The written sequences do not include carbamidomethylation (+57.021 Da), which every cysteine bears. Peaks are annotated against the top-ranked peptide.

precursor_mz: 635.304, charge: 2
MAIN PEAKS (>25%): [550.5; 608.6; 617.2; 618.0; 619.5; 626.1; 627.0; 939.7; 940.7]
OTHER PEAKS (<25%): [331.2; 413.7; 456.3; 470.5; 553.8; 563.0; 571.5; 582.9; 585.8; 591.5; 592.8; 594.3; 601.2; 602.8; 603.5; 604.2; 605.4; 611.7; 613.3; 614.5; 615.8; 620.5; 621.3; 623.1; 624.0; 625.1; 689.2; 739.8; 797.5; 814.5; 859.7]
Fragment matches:
- 456.3: y4
- 939.7: y9
- 470.5: y9(2+)
- 550.5: y10(2+) +C
- 331.2: b3 +GIC
- 814.5: b8
- 797.5: b8-NH3
- 626.1: precursor-H2O(2+)
- 940.7: y9 iso1
ID: GICPQSGNPSPR
Assignment confidence: strong, 90%
Modified residues: only the fixed ones; Theoretical neutral mass: 1268.5932 Da; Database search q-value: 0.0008; Residues whose order the peaks leave open: G1-I2, P4-N8, P9-R12

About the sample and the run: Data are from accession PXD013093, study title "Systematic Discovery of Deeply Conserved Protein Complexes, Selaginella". The sample was obtained from Selaginella moellendorffii. Sample details: run type: fraction series; material: green tissue; extract: native protein extract, size exclusion chromatography; fraction: SEC fraction 30. Proteins were proteolysed with trypsin. Run on Orbitrap Fusion Lumos. Fragment masses are of low resolution, good to about 0.5 m/z.